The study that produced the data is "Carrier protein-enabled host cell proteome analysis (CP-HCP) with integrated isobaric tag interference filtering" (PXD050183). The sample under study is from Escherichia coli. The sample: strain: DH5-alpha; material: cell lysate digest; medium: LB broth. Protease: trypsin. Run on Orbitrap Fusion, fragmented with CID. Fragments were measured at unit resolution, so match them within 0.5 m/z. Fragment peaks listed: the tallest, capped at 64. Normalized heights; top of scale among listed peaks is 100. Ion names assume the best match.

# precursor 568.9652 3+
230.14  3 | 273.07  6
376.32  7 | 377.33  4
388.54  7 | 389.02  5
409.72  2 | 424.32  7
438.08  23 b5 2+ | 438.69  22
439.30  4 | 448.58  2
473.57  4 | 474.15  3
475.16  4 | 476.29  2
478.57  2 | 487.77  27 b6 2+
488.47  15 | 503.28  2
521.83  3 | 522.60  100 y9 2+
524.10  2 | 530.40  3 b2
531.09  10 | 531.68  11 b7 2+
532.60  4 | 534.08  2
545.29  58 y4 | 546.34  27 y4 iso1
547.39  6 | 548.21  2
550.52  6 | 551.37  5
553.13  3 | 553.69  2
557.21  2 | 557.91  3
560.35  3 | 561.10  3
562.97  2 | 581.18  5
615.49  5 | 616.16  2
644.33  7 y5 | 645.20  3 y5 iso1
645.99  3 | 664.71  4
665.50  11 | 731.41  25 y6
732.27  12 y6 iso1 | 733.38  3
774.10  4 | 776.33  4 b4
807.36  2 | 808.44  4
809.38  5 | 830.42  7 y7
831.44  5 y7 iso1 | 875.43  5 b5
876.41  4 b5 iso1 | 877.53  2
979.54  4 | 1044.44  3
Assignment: (tmt)-HYMDVVSVPLC(cam)R
Certainty: confident, 99%
Backbone bonds with an ion: 7 of 11 | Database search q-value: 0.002 | Observed mass: 1703.874 Da | Peptide ends: one end was not made by the enzyme